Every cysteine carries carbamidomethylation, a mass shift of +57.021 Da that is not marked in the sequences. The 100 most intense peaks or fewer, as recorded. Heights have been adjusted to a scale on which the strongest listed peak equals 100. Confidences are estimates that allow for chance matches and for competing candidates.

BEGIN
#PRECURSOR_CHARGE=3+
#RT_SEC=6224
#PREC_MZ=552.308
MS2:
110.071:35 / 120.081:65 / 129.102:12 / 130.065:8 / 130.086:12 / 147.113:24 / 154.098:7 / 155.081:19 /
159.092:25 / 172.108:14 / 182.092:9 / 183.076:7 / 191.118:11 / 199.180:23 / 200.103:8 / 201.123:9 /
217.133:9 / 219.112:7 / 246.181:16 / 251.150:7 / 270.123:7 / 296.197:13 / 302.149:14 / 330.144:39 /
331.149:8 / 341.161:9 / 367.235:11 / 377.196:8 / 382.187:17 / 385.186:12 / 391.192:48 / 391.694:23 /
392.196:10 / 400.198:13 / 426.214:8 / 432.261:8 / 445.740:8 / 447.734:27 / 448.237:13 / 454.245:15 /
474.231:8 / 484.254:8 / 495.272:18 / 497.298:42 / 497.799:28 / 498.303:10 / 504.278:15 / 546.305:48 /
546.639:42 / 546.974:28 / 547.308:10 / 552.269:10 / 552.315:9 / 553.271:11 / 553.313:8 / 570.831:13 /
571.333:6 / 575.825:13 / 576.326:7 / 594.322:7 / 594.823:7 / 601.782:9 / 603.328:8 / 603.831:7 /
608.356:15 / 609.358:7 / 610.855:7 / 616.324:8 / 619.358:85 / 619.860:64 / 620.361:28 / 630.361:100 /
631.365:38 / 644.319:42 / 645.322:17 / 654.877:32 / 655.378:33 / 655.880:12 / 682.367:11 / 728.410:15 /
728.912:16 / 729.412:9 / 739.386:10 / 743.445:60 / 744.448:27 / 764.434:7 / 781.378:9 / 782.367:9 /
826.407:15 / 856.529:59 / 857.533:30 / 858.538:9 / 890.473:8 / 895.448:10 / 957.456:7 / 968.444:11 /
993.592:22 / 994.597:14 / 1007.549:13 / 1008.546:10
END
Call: QAFAPFHLLPTWVK (99%)
Monoisotopic mass: 1653.9031 Da
Intensity explained: 82%
Bond coverage: 11 of 13
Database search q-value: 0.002
Termini: one end was not made by the enzyme
Peak labels: 110.071 imm H, 120.081 imm F, 129.102 y1-H2O, 130.086 y1-NH3, 147.113 y1, 159.092 imm W, 172.108 a2, 182.092 b2-H2O, 183.076 b2-NH3, 191.118 int. AF-CO, 200.103 b2, 219.112 int. AF, 246.181 y2, 251.150 int. HL, 330.144 b3-NH3, 331.149 b3-NH3 13C, 382.187 int. PFH, 385.186 int. PTW, 391.192 b7-H2O++, 391.694 b7-H2O++ 13C, 392.196 b7-H2O++ 13C2, 400.198 b7++, 432.261 y3, 447.734 b8-H2O++, 448.237 b8-H2O++ 13C, 484.254 int. PTWV, 495.272 int. PFHL, 497.298 y8++, 497.799 y8++ 13C, 498.303 y8++ 13C2, 504.278 b9-H2O++, 546.305 parent-H2O+++, 546.639 parent-H2O+++ 13C, 546.974 parent-H2O+++ 13C2, 547.308 parent-H2O+++ 13C3, 570.831 y9++, 571.333 y9++ 13C, 603.328 b11-H2O++, 603.831 b11-H2O++ 13C, 608.356 int. PFHLL, 609.358 int. PFHLL 13C, 619.358 y10++, 619.860 y10++ 13C, 620.361 y10++ 13C2, 630.361 y5, 631.365 y5 13C, 644.319 b6-H2O, 645.322 b6-H2O 13C, 654.877 y11++, 655.378 y11++ 13C, 655.880 y11++ 13C2, 728.410 y12++, 728.912 y12++ 13C, 729.412 y12++ 13C2, 743.445 y6, 744.448 y6 13C, 781.378 b7-H2O, 782.367 b7-NH3, 856.529 y7, 857.533 y7 13C, 858.538 y7 13C2, 895.448 b8-NH3, 993.592 y8, 994.597 y8 13C, 1007.549 b9-H2O, 1008.546 b9-H2O 13C

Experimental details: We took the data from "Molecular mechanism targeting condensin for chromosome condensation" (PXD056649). The sample analysed here came from Saccharomyces cerevisiae. Crosslinking mass spectrometry of recombinant budding yeast proteins to map how the shugoshin Sgo1 binds the condensin subunit Ycg1. Full-length Sgo1 with the condensin holo-complex, and an Sgo1 fragment (350-590) with a Ycg1-Brn1 subcomplex, were crosslinked with BS3 or EDC and the crosslinked bands were digested and analysed. Experimental condition: material: recombinant full-length Sgo1 with condensin holo-complex; treatment: BS3 crosslinking; extract: gel band, GluC then trypsin digest. Digested with trypsin. Acquisition was done on Orbitrap Fusion Lumos.